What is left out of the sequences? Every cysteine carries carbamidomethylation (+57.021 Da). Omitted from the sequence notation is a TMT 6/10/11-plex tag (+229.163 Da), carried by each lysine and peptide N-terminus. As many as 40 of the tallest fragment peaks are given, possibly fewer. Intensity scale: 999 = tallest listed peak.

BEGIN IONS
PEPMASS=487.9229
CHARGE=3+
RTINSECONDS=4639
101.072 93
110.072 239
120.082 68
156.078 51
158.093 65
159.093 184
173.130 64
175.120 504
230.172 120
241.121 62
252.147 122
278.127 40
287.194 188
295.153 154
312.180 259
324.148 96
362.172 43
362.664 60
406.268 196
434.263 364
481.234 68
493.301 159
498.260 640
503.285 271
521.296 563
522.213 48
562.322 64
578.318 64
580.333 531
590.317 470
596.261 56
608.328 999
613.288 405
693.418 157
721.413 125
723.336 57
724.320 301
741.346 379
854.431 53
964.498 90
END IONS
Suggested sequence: GFSSLQDWHR, probability 0.99
Calculated mass: 1460.7364 Da; Precursor mass error: +7.2 ppm; Intensity explained: 95%; Taxon: Desulfitobacterium hafniense; Neutral mass: 1460.747 Da; Order not fixed by the main ion series: none
Explained peaks: {"101.072": "immonium Q", "110.072": "immonium H", "120.082": "immonium F", "158.093": "y1-NH3", "159.093": "immonium W", "175.120": "y1", "230.172": "whole tag", "241.121": "y3-NH3^2", "287.194": "b1", "295.153": "y2-NH3", "312.180": "y2", "324.148": "int. WH", "362.172": "y5-H2O^2", "362.664": "y5-NH3^2", "406.268": "a2", "434.263": "b2", "481.234": "y3-NH3", "493.301": "a3", "498.260": "y3", "503.285": "b3-H2O", "521.296": "b3", "580.333": "a4", "590.317": "b4-H2O", "596.261": "y4-NH3", "608.328": "b4", "613.288": "y4", "693.418": "a5", "721.413": "b5", "723.336": "y5-H2O", "724.320": "y5-NH3", "741.346": "y5", "854.431": "y6", "964.498": "b7"}

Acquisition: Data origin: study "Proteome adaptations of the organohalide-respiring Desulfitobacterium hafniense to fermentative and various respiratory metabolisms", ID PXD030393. Species of origin: Desulfitobacterium hafniense DCB-2. The proteins underwent trypsin digestion. Spectra were acquired by HCD fragmentation; the instrument was Orbitrap Fusion Lumos.